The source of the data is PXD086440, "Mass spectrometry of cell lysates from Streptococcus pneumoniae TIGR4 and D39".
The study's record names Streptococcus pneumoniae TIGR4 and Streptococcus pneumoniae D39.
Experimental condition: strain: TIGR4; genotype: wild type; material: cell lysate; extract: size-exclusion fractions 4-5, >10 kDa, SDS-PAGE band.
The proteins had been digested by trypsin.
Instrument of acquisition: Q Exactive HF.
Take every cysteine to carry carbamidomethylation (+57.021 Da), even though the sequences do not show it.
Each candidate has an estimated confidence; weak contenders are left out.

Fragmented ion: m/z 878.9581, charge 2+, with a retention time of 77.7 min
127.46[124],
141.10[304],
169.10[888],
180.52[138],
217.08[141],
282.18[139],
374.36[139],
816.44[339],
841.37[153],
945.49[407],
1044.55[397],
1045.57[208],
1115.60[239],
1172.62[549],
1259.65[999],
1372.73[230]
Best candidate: SEPALSGAVENEIATLR, probability 99%
PTMs: none
Precursor mass error: +0.8 ppm
Backbone bonds with an ion: 8 of 16
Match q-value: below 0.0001
Organism: Streptococcus pneumoniae
Measured neutral mass: 1755.902 Da
Stretches of unproven order: S1-E2, P3-A4, N11-R17
Annotated peaks: [(816.44, "y7"), (945.49, "y8"), (1044.55, "y9"), (1115.60, "y10"), (1172.62, "y11"), (1259.65, "y12"), (1372.73, "y13"), (217.08, "b2"), (141.10, "internal-PA-CO"), (169.10, "internal-PA"), (282.18, "internal-PAL")]